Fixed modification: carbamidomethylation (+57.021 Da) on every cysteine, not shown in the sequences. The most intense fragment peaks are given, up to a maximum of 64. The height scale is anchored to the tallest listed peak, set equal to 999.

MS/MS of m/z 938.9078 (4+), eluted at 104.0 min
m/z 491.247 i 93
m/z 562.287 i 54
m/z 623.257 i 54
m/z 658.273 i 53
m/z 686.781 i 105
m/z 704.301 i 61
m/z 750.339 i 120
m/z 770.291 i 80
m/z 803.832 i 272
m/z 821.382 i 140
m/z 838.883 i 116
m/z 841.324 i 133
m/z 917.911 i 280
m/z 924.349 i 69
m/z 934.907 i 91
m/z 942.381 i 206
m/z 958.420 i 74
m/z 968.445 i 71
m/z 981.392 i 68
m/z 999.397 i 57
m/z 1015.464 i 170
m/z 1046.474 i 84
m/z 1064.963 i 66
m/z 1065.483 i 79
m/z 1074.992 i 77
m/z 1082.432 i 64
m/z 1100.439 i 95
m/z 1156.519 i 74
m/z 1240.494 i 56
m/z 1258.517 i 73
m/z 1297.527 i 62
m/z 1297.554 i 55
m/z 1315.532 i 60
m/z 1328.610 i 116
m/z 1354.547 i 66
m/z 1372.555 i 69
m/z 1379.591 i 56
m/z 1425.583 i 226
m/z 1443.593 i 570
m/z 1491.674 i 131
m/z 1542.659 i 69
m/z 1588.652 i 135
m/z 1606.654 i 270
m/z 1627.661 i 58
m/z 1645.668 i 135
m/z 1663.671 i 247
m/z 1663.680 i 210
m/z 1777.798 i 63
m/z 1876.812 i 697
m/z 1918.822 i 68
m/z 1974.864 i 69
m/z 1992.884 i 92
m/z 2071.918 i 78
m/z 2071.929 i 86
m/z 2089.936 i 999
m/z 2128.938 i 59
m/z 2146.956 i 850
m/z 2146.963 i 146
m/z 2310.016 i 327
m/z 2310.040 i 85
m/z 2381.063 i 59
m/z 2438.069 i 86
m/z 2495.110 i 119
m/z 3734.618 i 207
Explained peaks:
y5	491.25
y6 +A	562.29
y8 +GM	750.34
y9 +A	821.38
y11 +GH	1015.46
y14 +GQQ	1328.61
y15 +Y	1491.67
y18++ +GGA	838.88
y19 +T	1777.80
y20++ +G	917.91
y21++ +T	968.45
y22 +G	1992.88
y23 +P	2089.94
y24 +G	2146.96
y25 +Y	2310.02
y26 +A	2381.06
y27 +G	2438.07
y28 +G	2495.11
b5	623.26
b6 +M[Oxidation]	770.29
b7 +A	841.32
b8 +T	942.38
b9 +G	999.40
b10 +T	1100.44
b12 +GT	1258.52
b13 +G	1315.53
b13++	658.27
b14 +G	1372.56
b14++	686.78
b15 +A	1443.59
b16 +Y	1606.65
b16++	803.83
b17 +G	1663.68
b20 +PGT	1918.82
y22-H2O	1974.86
y23-H2O	2071.93
y24-H2O	2128.94
y24-H2O++	1064.96
y24-NH3++	1065.48
b9-H2O	981.39
b10-H2O	1082.43
b12-H2O	1240.49
b13-H2O	1297.53
b14-H2O	1354.55
b15-CH4SO	1379.59
b15-H2O	1425.58
b16-CH4SO	1542.66
b16-H2O	1588.65
b17-H2O	1645.67
p++	1876.81
Hits:
1. DNQQHM[Oxidation]ATGTGTGGAYGPGTGTGGAYGQQGHAGMAGTGEK: secure
PTMs: oxidation on M6; Chemical formula: C151H230N50O59S2; Monoisotopic mass: 3751.5976 Da; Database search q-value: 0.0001; Stretches of unproven order: D1-H5, G11-T12, G23-A25, G27-Q29, G30-H31, G33-M34, G36-K40

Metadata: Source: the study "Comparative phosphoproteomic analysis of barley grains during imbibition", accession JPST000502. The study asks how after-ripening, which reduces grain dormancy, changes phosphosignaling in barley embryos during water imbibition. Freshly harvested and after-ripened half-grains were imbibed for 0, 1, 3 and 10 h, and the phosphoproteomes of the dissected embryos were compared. Experimental condition: organism: Hordeum vulgare; strain: Golden Promise; material: embryo; extract: phosphopeptide enrichment (HAMMOC, titania). The proteins had been digested by trypsin. Measured on TripleTOF 5600.